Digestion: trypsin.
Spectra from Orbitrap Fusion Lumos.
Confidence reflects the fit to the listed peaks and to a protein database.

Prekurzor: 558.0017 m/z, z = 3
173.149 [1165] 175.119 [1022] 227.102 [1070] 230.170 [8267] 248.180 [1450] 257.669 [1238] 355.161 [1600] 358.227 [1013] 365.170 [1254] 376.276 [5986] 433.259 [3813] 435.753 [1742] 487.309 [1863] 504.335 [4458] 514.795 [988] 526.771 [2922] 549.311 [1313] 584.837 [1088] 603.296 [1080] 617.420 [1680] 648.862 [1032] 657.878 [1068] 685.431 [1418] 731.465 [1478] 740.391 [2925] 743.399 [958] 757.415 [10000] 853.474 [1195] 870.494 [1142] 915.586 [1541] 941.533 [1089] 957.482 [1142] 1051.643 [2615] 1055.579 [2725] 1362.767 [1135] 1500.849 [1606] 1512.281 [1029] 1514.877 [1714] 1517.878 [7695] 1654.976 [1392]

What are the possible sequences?
1) [+229.1629]-QRQDLANLQK[+229.1629] [very high, 99%]

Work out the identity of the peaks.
{"376.28": "y1", "504.34": "y2", "617.42": "y3", "731.47": "y4", "915.59": "y6", "657.88": "y9²⁺", "358.23": "b1", "257.67": "b2²⁺", "757.42": "b4", "870.49": "b5", "435.75": "b5²⁺", "941.53": "b6", "1055.58": "b7", "584.84": "b8²⁺", "648.86": "b9²⁺", "487.31": "y2-NH3", "740.39": "b4-NH3", "853.47": "b5-NH3", "230.17": "whole tag"}

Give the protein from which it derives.
A-kinase anchoring protein 13 (A0A8C0M3K3), residues 2629 to 2638 (other genes whose proteins hold it: 4).

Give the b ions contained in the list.
b1, b2, b4, b5, b6, b7, b8 and b9.